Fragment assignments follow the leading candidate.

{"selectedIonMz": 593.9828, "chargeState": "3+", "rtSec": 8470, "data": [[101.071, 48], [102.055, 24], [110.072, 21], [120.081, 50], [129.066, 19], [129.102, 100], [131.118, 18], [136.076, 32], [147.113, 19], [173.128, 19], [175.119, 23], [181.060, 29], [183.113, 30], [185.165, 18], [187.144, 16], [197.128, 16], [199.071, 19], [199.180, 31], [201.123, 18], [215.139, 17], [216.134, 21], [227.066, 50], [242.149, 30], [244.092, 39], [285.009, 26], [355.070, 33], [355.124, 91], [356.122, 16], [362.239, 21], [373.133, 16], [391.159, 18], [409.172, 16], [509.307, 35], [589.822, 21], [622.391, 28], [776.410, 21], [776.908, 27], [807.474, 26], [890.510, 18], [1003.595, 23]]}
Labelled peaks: 101.071: Q immonium, 102.055: a1, 120.081: F immonium, 129.102: y1-H2O, 147.113: y1, 227.066: b2-H2O, 355.124: b3-H2O, 362.239: y3, 373.133: b3, 509.307: y4, 622.391: y5, 807.474: y7, 890.510: y8-CH4SO, 1003.595: y9-CH4SO
Ranking:
  EDQVIQLM[+15.9949]NAIFSKK, probability 90%
Modified residues: oxidation on M8; Error: +1.6 ppm; From protein: Dolichyl-diphosphooligosaccharide--protein glycosyltransferase subunit 2 (RPN2, P04844); Organism: Homo sapiens; Residues the ladder does not order: E1-Q3, V4-M8, N9-A10, S13-K14

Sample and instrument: Sample from Homo sapiens. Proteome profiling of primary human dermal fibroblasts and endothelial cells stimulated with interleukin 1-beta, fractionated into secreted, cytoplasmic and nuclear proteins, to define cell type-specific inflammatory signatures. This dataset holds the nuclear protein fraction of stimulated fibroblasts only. Proteins were digested with trypsin. Peptides were fragmented with HCD.